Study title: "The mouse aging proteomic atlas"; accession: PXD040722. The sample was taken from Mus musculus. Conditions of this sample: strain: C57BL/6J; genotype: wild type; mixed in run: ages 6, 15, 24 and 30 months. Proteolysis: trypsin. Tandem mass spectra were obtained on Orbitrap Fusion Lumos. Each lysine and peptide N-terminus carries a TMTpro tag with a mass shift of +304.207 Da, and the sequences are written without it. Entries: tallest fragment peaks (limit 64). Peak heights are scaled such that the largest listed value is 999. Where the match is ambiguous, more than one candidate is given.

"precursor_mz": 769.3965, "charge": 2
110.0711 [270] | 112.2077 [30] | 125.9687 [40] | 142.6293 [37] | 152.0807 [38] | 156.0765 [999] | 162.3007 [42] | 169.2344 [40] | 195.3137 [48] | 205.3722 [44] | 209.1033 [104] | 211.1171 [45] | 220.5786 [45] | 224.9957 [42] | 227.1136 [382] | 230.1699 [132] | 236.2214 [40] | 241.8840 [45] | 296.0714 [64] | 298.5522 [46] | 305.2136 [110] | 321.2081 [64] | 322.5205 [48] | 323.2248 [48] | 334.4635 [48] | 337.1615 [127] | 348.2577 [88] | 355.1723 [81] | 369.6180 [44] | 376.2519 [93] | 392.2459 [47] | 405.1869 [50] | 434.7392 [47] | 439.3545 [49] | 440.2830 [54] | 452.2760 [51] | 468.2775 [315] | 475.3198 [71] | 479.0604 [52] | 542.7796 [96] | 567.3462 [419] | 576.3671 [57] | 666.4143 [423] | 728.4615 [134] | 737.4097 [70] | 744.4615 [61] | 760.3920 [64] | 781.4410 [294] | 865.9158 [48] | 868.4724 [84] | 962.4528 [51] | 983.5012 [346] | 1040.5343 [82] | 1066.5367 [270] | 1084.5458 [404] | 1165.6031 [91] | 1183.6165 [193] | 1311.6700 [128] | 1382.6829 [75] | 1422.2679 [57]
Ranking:
1) YVVDSDTVQAH (0.99)
Elemental formula: C61[13C]7H105N15[15N]2O23 | Explained intensity: 69% | Bond coverage: 10 of 10 | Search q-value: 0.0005 | Protein match: Synaptopodin-2 (Synpo2, Q91YE8) | Location: 879-889 | Organism: Mus musculus | Observed mass: 1536.778 Da | Cleavage: one end was not made by the enzyme
Identified fragments: 156.0765: y1; 666.4143: b3; 567.3462: b2; 1084.5458: b7; 227.1136: y2; 983.5012: b6; 468.2775: b1; 781.4410: b4; 110.0711: imm. H; 1066.5367: b7-H2O; 1183.6165: b8; 1311.6700: b9; 337.1615: y3-H2O; 305.2136: tag ion; 209.1033: y2-H2O; 1165.6031: b8-H2O; 868.4724: b5; 355.1723: y3; 760.3920: prec-H2O++; 440.2830: a1